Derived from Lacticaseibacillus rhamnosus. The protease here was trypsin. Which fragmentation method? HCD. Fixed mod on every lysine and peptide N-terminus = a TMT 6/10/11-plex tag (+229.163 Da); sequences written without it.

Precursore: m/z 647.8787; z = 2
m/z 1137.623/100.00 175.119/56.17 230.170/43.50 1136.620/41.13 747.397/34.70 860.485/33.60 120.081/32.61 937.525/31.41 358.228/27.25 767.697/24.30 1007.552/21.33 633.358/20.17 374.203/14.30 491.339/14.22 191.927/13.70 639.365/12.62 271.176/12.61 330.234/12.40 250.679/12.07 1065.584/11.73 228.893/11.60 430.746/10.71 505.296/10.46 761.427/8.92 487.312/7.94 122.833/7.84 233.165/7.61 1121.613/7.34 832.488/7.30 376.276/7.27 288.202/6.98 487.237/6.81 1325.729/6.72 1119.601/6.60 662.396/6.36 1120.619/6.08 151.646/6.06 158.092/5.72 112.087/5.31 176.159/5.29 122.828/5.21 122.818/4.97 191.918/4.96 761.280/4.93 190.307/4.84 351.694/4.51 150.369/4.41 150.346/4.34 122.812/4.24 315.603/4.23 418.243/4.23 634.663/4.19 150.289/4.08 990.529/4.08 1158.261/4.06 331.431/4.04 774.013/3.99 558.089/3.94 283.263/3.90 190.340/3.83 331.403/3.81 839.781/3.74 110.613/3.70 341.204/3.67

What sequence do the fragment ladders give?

The neutral mass is 1293.743 Da for the 2+ precursor at m/z 647.8787.

For the y series, read from the C-terminus and start from water plus a proton (19.018):
y1 175.119: +156.101 = R
y2 288.202: +113.083 = L/I
y? 662.396: +374.194 = a gap, not read here
y? 937.525: +275.129 = a mass that would fit F + Q
End of the y ladder to MH+: 357.23 = Q with the terminal +229.16

b ions: N-terminus first, starting mass one proton (1.007):
b1 358.228: +357.221 = Q with the terminal +229.16
b2 505.296: +147.068 = F
b3 633.358: +128.062 = Q
b4 747.397: +114.039 = N
b5 860.485: +113.088 = L/I
b6 1007.552: +147.067 = F
The last b ion falls 269.19 short of MH+ minus water, which corresponds to a mass that would fit L/I + R

For the matched peptide, QFQNLFLR, the calculated mass is 1293.740 Da. Caveat: nothing in these steps tells L from I.

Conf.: high
Assigned peaks: immonium R-NH3 (112.087) | immonium F (120.081) | y1-NH3 (158.092) | y1 (175.119) | cleaved tag (230.170) | y2-NH3 (271.176) | y2 (288.202) | a1 (330.234) | b1 (358.228) | y3-NH3 (418.243) | b2 (505.296) | b3 (633.358) | prec-NH3^2 (639.365) | y5 (662.396) | b4 (747.397) | a5 (832.488) | b5 (860.485) | y7 (937.525) | b6-NH3 (990.529) | b6 (1007.552)